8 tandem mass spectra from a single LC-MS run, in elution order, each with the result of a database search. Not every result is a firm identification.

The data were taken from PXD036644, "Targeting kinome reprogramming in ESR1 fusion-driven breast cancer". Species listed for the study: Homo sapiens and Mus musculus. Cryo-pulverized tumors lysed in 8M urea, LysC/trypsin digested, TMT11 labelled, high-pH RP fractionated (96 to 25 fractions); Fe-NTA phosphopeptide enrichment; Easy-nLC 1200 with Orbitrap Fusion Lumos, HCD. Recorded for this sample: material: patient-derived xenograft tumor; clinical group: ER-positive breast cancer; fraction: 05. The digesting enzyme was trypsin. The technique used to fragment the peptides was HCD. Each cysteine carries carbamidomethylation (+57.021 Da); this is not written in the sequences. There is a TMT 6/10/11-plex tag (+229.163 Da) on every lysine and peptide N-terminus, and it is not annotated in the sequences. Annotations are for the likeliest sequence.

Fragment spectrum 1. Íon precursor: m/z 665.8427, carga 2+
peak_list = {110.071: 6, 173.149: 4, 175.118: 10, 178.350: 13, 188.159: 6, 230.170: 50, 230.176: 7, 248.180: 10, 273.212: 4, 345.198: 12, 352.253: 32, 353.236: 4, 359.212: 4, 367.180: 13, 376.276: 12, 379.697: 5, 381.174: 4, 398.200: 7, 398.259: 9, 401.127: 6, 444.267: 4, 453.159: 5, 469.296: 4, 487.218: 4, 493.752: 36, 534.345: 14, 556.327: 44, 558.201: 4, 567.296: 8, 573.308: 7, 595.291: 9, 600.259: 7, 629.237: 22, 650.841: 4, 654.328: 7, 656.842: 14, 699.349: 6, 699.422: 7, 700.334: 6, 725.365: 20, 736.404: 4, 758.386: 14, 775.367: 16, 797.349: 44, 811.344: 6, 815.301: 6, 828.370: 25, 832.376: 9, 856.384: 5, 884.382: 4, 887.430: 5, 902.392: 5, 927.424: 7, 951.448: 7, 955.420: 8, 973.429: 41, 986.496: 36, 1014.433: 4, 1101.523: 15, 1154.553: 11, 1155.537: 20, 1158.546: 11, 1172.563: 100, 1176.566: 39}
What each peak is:
230.170 cleaved tag
345.198 b1
376.276 y1
379.697 y5 2+
444.267 b2
453.159 int VESD(+21.98)
493.752 y7 2+
534.345 y3
573.308 b3
654.328 y4-NH3
656.842 p-H2O 2+
758.386 y5
797.349 b5
856.384 a6
884.382 b6
887.430 y6
927.424 a7
955.420 b7
986.496 y7
Possible peptides:
1) DVESDSAK + a sodium ion in place of a proton (+21.982 Da) (site open) - very likely, 90%

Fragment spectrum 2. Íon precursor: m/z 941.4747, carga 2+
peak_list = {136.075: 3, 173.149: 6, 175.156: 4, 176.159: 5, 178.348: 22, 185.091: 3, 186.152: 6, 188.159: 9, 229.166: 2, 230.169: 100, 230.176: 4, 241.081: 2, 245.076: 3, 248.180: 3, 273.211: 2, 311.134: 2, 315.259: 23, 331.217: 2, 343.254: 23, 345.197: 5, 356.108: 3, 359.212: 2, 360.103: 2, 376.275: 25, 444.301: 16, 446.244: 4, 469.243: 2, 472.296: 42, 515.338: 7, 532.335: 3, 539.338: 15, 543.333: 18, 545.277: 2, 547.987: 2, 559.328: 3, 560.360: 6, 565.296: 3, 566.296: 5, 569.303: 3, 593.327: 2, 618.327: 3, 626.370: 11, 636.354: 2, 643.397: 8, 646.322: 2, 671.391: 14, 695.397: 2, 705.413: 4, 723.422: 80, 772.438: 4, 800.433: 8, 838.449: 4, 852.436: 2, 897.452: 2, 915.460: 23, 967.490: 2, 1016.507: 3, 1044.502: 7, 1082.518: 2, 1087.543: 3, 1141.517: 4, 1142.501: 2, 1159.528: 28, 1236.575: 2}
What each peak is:
136.075 imm Y
185.091 int PS
230.169 cleaved tag
245.076 int ED
315.259 a1
343.254 b1
360.103 int DED
376.275 y1
444.301 a2
472.296 b2
515.338 a3
539.338 y2
543.333 b3
626.370 y3
643.397 a4
671.391 b4
705.413 y4-H2O
723.422 y4
772.438 a5
800.433 b5
838.449 y5
897.452 b6-H2O
915.460 b6
967.490 y6
1016.507 a7
1044.502 b7
1082.518 y7
1141.517 b8-H2O
1142.501 b8-NH3
1159.528 b8
Possible peptides:
1) LEAQEDEDPSYK - near certain, 99%
Molecular formula: C76[13C]8H130N16[15N]2O30
Error: -3.2 ppm
Explained intensity: 79%

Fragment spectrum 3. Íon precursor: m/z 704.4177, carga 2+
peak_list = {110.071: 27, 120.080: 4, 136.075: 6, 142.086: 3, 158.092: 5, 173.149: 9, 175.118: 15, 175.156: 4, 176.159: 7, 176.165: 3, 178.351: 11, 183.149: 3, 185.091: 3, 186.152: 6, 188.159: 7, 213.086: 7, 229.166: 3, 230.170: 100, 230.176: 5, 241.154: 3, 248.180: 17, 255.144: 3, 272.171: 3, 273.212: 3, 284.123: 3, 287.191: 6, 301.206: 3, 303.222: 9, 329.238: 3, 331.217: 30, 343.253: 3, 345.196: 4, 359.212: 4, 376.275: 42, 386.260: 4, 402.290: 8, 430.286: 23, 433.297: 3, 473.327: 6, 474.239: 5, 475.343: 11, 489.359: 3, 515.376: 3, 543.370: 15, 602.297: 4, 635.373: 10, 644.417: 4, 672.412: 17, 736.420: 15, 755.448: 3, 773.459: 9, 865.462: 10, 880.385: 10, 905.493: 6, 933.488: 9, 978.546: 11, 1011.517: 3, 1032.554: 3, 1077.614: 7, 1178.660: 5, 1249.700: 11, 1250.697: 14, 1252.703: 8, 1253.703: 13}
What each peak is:
230.170 cleaved tag
303.222 a1
331.217 b1
376.275 y1
402.290 a2
430.286 b2
475.343 y2
515.376 a3
543.370 b3
635.373 y3
644.417 a4
672.412 b4
736.420 y4
755.448 b5-H2O
773.459 b5
865.462 y5
905.493 a6
933.488 b6
978.546 y6
1032.554 b7
1077.614 y7
Possible peptides:
1) TVLETCVK - near certain, 99%
Molecular formula: C56[13C]8H112N12[15N]2O18S
Error: -0.0 ppm
Explained intensity: 56%

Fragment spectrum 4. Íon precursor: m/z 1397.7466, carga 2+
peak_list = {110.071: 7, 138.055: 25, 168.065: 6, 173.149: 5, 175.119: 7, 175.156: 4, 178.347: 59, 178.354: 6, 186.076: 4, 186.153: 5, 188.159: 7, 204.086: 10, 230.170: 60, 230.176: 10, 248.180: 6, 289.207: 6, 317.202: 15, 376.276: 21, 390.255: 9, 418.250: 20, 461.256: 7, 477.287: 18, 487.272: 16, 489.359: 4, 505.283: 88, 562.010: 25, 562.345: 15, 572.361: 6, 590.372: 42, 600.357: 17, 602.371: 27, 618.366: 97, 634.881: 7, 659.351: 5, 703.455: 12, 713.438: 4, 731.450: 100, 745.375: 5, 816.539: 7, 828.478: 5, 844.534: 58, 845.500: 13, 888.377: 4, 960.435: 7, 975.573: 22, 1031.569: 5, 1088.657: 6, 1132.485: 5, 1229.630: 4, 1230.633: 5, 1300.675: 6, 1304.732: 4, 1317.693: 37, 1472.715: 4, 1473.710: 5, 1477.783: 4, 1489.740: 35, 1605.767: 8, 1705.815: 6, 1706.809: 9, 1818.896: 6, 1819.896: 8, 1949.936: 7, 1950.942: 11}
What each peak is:
230.170 cleaved tag
289.207 a1
317.202 b1
376.276 y1
390.255 a2
418.250 b2
477.287 a3
487.272 b3-H2O
505.283 b3
590.372 a4
600.357 b4-H2O
602.371 y3
618.366 b4
703.455 a5
713.438 b5-H2O
731.450 b5
745.375 y12 2+
816.539 a6
828.478 y5-NH3
844.534 b6
845.500 y5
975.573 b7
1031.569 y7
1088.657 b8
1229.630 y9-NH3
1230.633 y21-NH3 2+
1300.675 y10-NH3
1304.732 b10
1317.693 y10
1472.715 y12-NH3
1473.710 y12-NH3 M+1
1489.740 y12
1705.815 y14
1706.809 y14 M+1
1818.896 y15
1819.896 y15 M+1
1949.936 y16
1950.942 y16 M+1
Possible peptides:
1) STSIIIMLTDGDANTGESRPEK selected as M+1 - very likely, 90%
Molecular formula: C112[13C]8H203N29[15N]2O42S
Explained intensity: 76%
Species: Mus musculus

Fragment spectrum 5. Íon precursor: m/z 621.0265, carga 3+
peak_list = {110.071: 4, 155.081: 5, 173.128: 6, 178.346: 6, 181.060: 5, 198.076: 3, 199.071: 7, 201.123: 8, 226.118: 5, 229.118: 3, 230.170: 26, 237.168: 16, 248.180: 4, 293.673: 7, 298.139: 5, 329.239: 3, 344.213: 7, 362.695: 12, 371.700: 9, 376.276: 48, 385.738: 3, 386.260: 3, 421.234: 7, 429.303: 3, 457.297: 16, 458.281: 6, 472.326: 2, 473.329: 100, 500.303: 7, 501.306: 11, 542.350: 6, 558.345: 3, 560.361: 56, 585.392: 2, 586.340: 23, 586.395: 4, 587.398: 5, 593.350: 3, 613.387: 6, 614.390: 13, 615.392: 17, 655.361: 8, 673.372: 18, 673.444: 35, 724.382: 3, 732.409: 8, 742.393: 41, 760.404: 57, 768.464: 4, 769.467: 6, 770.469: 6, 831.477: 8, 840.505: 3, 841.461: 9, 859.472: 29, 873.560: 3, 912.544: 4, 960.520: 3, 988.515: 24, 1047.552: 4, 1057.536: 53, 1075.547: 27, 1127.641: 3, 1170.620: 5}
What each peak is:
173.128 int SI-CO
201.123 int SI
229.118 int VE
230.170 cleaved tag
237.168 y2 2+
344.213 b1
376.276 y1
429.303 a2
457.297 b2
473.329 y2
542.350 y3-H2O
558.345 a3
560.361 y3
586.340 b3
655.361 b4-H2O
673.372 b4
673.444 y4
732.409 a5
742.393 b5-H2O
760.404 b5
831.477 a6
841.461 b6-H2O
859.472 b6
873.560 y6
960.520 a7
988.515 b7
1047.552 a8
1057.536 b8-H2O
1075.547 b8
1170.620 b9-H2O
Possible peptides:
1) NLESSVESIISPK - near certain, 99%
Molecular formula: C76[13C]8H143N17[15N]2O27
Error: -1.8 ppm
Explained intensity: 77%

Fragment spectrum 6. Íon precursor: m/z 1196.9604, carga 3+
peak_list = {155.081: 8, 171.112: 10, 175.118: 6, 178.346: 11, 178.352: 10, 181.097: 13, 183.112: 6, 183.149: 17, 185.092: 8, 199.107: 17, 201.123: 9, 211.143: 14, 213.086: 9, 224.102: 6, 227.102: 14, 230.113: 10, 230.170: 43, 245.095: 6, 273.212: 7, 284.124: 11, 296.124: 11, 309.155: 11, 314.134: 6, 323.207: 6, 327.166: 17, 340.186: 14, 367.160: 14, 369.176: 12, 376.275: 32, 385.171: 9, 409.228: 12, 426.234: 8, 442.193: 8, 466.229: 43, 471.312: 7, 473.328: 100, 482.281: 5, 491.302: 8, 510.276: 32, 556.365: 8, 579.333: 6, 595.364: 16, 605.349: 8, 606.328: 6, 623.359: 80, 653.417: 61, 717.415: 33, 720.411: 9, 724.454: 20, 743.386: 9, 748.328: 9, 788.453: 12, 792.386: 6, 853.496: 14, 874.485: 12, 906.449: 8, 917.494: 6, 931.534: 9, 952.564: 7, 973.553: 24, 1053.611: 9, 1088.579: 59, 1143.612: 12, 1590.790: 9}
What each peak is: no ion series assigned
Possible peptides: none found

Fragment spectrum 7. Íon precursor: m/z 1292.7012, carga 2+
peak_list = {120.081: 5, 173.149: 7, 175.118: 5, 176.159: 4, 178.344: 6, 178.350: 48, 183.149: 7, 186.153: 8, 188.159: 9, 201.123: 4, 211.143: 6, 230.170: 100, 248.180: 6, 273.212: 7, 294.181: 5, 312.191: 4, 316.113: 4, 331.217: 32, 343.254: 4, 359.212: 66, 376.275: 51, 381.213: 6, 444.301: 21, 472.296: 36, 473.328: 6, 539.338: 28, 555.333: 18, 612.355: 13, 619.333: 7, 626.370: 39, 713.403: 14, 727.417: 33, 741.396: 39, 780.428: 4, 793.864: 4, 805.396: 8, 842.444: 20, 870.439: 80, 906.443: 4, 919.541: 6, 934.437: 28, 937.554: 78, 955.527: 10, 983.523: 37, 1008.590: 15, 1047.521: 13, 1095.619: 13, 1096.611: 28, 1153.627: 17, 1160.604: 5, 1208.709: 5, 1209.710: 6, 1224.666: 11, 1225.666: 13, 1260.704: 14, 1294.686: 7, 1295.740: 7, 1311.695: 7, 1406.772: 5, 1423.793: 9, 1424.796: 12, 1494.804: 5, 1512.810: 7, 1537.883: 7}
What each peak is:
183.149 int PL-CO
201.123 int SL
211.143 int PL
230.170 cleaved tag
294.181 int PLT-H2O
312.191 int PLT
316.113 int GEE
331.217 a1
359.212 b1
376.275 y1
444.301 a2
472.296 b2
539.338 y2
555.333 b3-CH4SO
612.355 b4-CH4SO
619.333 b3
626.370 y3
727.417 y4
741.396 b5-CH4SO
805.396 b5
870.439 b6-CH4SO
906.443 a6
919.541 y6-H2O
934.437 b6
937.554 y6
983.523 b7-CH4SO
1008.590 y7
1047.521 b7
1095.619 y8
1096.611 b8-CH4SO
1153.627 b9-CH4SO
1160.604 b8
1208.709 y9
1209.710 y9 M+1
1224.666 b10-CH4SO
1225.666 b10-CH4SO M+1
1295.740 y10
1311.695 b11-CH4SO
1406.772 y12-NH3
1423.793 y12
1424.796 y12 M+1
Possible peptides:
1) ELM(+15.99)GEEILGASLSAPLTSYK selected as M+1 - near certain, 99%
Molecular formula: C109[13C]8H193N23[15N]2O37S
Explained intensity: 81%
Species: Homo sapiens

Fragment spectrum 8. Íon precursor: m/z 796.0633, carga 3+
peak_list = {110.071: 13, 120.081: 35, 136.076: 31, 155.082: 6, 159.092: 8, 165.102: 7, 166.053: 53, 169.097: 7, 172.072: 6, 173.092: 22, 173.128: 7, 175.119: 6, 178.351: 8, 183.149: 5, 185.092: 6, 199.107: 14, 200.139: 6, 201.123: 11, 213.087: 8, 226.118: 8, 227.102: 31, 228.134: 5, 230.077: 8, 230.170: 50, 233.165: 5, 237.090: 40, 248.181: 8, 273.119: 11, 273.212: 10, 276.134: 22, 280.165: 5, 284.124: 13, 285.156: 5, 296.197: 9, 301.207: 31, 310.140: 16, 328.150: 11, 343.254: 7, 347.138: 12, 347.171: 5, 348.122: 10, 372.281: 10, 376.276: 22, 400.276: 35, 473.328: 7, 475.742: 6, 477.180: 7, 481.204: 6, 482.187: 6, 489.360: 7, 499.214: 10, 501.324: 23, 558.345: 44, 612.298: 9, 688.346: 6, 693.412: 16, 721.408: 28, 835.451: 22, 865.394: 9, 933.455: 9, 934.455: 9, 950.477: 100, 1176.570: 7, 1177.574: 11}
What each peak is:
120.081 imm F
136.076 imm Y
166.053 y1
172.072 int GN
173.092 y2-CH4SO
173.128 int VT-CO
185.092 int DP-CO
199.107 int PE-CO
200.139 int NI-CO
201.123 int VT
213.087 int DP
227.102 int PE
228.134 int NI
230.077 int ND
230.170 cleaved tag
237.090 y2
273.119 int TGN
273.212 a1
276.134 int FQ
285.156 int GNI
301.207 b1
310.140 int PET-H2O
328.150 int PET
347.138 y3-H2O
347.171 int FQA
348.122 y3-NH3
372.281 a2
400.276 b2
473.328 a3
499.214 int PETGN
501.324 b3
558.345 b4
612.298 int PETGNI
693.412 a5
721.408 b5
835.451 b6
933.455 b7-NH3
934.455 b7-NH3 M+1
950.477 b7
1176.570 b9
Possible peptides:
1) AVTGYNDPETGNIISLFQAM(+15.99) - near certain, 99%
Molecular formula: C102[13C]4H165N24[15N]O35S
Error: -1.9 ppm
Explained intensity: 80%